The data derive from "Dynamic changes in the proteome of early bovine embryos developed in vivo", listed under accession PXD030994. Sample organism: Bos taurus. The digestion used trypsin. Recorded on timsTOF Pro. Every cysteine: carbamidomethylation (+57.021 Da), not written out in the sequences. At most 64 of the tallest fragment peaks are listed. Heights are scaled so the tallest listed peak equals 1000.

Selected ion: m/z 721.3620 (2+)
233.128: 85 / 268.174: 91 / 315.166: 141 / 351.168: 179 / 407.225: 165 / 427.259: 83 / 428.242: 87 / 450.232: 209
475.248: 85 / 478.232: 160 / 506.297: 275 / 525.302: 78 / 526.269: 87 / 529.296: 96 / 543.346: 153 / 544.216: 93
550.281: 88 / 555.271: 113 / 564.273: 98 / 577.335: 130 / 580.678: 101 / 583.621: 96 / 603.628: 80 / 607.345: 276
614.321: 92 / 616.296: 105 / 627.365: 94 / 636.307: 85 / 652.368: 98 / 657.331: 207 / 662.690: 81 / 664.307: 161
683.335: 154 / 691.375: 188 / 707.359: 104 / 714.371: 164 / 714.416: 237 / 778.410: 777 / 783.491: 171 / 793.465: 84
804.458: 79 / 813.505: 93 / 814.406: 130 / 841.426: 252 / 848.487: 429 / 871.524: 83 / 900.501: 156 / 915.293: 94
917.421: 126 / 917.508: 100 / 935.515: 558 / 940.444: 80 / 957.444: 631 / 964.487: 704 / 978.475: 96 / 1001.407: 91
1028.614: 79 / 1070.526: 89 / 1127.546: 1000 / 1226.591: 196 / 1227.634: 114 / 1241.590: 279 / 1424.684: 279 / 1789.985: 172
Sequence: SLNYWSNLLGM[+15.9949]K
Reliability: 99%
Modifications: oxidation on M11
Molecular formula: C65H100N16O19S
Calculated mass: 1440.7071 Da
Share of listed intensity explained: 39%
Bonds covered: 8 of 11
Protein match: Glyoxalase domain-containing protein 4 (GLOD4, A0AAF6DM94)
Position in protein: 151-162
Peak labels:
233.128: 85 <unknown> / 268.174: 91 <unknown> / 315.166: 141 <b3> / 351.168: 179 <y3> / 407.225: 165 <unknown> / 427.259: 83 <unknown> / 428.242: 87 <unknown> / 450.232: 209 <a4>
475.248: 85 <unknown> / 478.232: 160 <b4> / 506.297: 275 <unknown> / 525.302: 78 <unknown> / 526.269: 87 <unknown> / 529.296: 96 <unknown> / 543.346: 153 <unknown> / 544.216: 93 <unknown>
550.281: 88 <unknown> / 555.271: 113 <y9-H2O 2+> / 564.273: 98 <y9 2+> / 577.335: 130 <y5> / 580.678: 101 <unknown> / 583.621: 96 <unknown> / 603.628: 80 <unknown> / 607.345: 276 <unknown>
614.321: 92 <unknown> / 616.296: 105 <unknown> / 627.365: 94 <unknown> / 636.307: 85 <a5> / 652.368: 98 <unknown> / 657.331: 207 <unknown> / 662.690: 81 <unknown> / 664.307: 161 <b5>
683.335: 154 <unknown> / 691.375: 188 <y6> / 707.359: 104 <unknown> / 714.371: 164 <unknown> / 714.416: 237 <y7-CH4SO> / 778.410: 777 <y7> / 783.491: 171 <unknown> / 793.465: 84 <unknown>
804.458: 79 <unknown> / 813.505: 93 <unknown> / 814.406: 130 <unknown> / 841.426: 252 <unknown> / 848.487: 429 <unknown> / 871.524: 83 <unknown> / 900.501: 156 <unknown> / 915.293: 94 <unknown>
917.421: 126 <unknown> / 917.508: 100 <unknown> / 935.515: 558 <unknown> / 940.444: 80 <unknown> / 957.444: 631 <unknown> / 964.487: 704 <y8> / 978.475: 96 <b8> / 1001.407: 91 <unknown>
1028.614: 79 <unknown> / 1070.526: 89 <unknown> / 1127.546: 1000 <y9> / 1226.591: 196 <unknown> / 1227.634: 114 <unknown> / 1241.590: 279 <y10> / 1424.684: 279 <unknown> / 1789.985: 172 <unknown>